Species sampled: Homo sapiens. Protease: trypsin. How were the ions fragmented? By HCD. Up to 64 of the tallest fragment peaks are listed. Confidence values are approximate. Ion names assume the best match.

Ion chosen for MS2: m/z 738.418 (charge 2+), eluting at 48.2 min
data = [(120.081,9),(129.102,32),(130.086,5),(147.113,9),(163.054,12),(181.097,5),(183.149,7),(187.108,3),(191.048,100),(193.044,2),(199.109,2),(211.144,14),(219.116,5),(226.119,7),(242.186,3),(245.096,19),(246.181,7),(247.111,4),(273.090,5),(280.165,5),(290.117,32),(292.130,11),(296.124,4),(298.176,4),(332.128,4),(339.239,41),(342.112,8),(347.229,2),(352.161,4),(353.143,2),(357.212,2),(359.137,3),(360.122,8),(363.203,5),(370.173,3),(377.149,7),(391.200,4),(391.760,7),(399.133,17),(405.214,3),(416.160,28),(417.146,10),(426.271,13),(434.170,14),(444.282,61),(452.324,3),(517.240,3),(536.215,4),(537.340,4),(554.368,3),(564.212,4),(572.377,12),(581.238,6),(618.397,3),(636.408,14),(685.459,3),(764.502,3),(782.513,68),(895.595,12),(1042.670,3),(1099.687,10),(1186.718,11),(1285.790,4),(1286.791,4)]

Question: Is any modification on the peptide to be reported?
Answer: Yes, list carbamylation on the N-terminus and oxidation on M1.

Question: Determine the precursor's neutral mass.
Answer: Subtract 1.00728 from the m/z and multiply the result by 2: 1474.821 Da.

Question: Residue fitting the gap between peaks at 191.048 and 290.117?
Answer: gap=99.069; residue=valine (V); residue mass=99.068

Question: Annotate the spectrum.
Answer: 147.113 y1 +K; 246.181 y2 +V; 347.229 y3 +T; 444.282 y4 +P; 572.377 y5 +K; 685.459 y6 +L; 782.513 y7 +P; 391.760 y7^2; 895.595 y8 +I; 1042.670 y9 +F; 1099.687 y10 +G; 1186.718 y11 +S; 1285.790 y12 +V; 191.048 b1 +[+43.0058]-M[+15.9949]; 290.117 b2 +V; 377.149 b3 +S; 434.170 b4 +G; 581.238 b5 +F; 129.102 y1-18; 130.086 y1-17; 426.271 y4-18; 554.368 y5-18; 764.502 y7-18; 226.119 b2-64; 359.137 b3-18; 370.173 b4-64; 416.160 b4-18; 517.240 b5-64; 163.054 a1; 181.097 internal-PT-18; 183.149 internal-IP-28; 187.108 internal-VS; 199.109 internal-PT; 211.144 internal-IP; 242.186 internal-LK; 280.165 internal-PTV-18; 292.130 internal-SGF; 298.176 internal-PTV; 339.239 internal-PLK; 391.200 internal-VSGF; 405.214 internal-SGFI; 452.324 internal-IPLK; 537.340 internal-PLKPT; 636.408 internal-PLKPTV; 120.081 imm(F); 1286.791 y12 iso1

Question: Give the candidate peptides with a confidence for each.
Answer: [+43.0058]-M[+15.9949]VSGFIPLKPTVK (99%)

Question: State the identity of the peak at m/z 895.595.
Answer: Peak at m/z 895.595, assigned y8: the last 8 residues (IPLKPTVK), charge 1+.

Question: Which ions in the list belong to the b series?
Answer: b1, b2, b3, b4 and b5.

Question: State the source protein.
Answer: Pregnancy zone protein (PZP, P20742), residues 1391 to 1403; it is shared, with other genes numbering 1.

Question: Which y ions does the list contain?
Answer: y1, y2, y3, y4, y5, y6, y7, y8, y9, y10, y11 and y12.